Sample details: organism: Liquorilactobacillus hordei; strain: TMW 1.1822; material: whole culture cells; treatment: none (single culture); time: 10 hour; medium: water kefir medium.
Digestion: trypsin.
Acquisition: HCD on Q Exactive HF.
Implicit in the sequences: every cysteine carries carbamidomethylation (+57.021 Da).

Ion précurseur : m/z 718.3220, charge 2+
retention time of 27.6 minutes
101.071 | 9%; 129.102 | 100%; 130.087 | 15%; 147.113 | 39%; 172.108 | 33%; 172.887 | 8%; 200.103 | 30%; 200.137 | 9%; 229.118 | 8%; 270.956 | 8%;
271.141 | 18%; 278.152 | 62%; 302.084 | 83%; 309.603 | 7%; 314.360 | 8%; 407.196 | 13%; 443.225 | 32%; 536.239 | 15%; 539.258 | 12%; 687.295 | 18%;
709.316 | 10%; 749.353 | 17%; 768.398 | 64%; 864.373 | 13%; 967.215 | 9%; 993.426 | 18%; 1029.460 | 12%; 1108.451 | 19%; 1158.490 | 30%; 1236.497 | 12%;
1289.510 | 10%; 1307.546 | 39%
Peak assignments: 101.071 imm Q, 129.102 y1-H2O, 130.087 y1-NH3, 147.113 y1, 172.108 internal-AQ-CO, 200.103 internal-AQ, 200.137 b2, 229.118 internal-VE, 278.152 y2, 407.196 y3, 443.225 b4, 536.239 y4, 687.295 b6, 709.316 prec-H2O²⁺, 749.353 y6, 864.373 y7, 993.426 y8, 1029.460 b9, 1108.451 y9, 1158.490 b10, 1236.497 y10, 1289.510 b11, 1307.546 y11
Best hit: KAQDEN[+0.9840]NVEEMK, 99%
Calculated mass: 1434.6297 Da
Share of listed intensity explained: 72%
Protein match: Chaperone protein DnaK (dnaK, A0A3Q8CM07)
Protein positions: 545-556
Order not fixed by the main ion series: N7-V8